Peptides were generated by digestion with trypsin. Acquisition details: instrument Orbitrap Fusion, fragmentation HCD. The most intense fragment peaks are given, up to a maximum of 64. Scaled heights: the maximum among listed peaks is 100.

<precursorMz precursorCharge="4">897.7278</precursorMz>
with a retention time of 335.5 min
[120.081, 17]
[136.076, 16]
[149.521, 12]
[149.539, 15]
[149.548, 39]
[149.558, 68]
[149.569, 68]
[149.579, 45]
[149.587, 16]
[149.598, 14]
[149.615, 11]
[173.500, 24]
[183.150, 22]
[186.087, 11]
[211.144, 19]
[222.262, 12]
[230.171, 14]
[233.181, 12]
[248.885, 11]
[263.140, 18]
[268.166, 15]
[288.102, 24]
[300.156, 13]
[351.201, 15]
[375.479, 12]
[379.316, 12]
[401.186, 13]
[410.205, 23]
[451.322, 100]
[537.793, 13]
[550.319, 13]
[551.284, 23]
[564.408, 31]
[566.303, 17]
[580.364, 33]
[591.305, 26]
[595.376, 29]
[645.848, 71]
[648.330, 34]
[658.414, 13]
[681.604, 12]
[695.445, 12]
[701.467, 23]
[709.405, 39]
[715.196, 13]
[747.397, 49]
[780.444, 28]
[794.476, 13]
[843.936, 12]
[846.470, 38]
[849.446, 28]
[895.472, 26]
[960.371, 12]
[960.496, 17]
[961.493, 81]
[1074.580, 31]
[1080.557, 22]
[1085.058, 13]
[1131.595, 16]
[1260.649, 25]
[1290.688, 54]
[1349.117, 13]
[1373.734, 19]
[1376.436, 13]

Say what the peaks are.
int(IP-CO) = 183.150 | int(QG) = 186.087 | int(IP) = 211.144 | int(GIP) = 268.166 | int(IGE) = 300.156 | y1 = 451.322 | y2 = 580.364 | b3 = 591.305 | y9 2+ = 645.848 | b4 = 648.330 | y3 = 709.405 | b5 = 747.397 | y4 = 780.444 | b6 = 846.470 | y5 = 895.472 | b7 = 961.493 | b8 = 1074.580 | y7 = 1080.557 | b9 = 1131.595 | b10 = 1260.649 | y9 = 1290.688 | b11 = 1373.734

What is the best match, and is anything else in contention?
[TMTpro]-NGDGVVDIGELQQGLQSLGIPLGQDAEEK[TMTpro] (confident, 99%)

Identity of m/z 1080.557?
Identity of m/z 1080.557: y7 - the last 7 residues (GQDAEEK), charge 1+.

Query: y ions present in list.
y1, y2, y3, y4, y5, y7 and y9.